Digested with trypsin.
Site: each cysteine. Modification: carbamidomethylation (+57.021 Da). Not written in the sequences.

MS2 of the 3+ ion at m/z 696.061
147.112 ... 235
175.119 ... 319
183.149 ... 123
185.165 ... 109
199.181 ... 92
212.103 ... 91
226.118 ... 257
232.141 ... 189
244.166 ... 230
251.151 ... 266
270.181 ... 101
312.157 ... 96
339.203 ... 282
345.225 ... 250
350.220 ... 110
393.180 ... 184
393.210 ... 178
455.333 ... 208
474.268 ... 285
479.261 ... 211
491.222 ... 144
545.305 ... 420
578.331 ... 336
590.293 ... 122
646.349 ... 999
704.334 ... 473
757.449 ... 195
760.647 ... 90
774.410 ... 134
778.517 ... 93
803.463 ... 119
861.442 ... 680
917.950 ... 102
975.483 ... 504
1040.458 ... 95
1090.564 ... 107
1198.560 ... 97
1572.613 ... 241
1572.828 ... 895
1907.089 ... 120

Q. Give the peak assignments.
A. 646.349 y6 | 861.442 y8 | 975.483 y9 | 545.305 y5 | 175.119 y1 | 474.268 y4 | 339.203 int LPQ | 345.225 y3 | 232.141 y2 | 774.410 y7 | 270.181 int IVG | 778.517 b7

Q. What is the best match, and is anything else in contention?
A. {"VKLPQIVGYLNSQTAELGR": "99%"}
Likely co-fragmented peptide: LHVEVPVDPVYKPEDLFVNVDSNR, charge 4, m/z 695.86; its peaks: 251.151 b2 | 350.220 b3 | 479.261 b4 | 491.222 y4 | 578.331 b5 | 590.293 y5 | 704.334 y6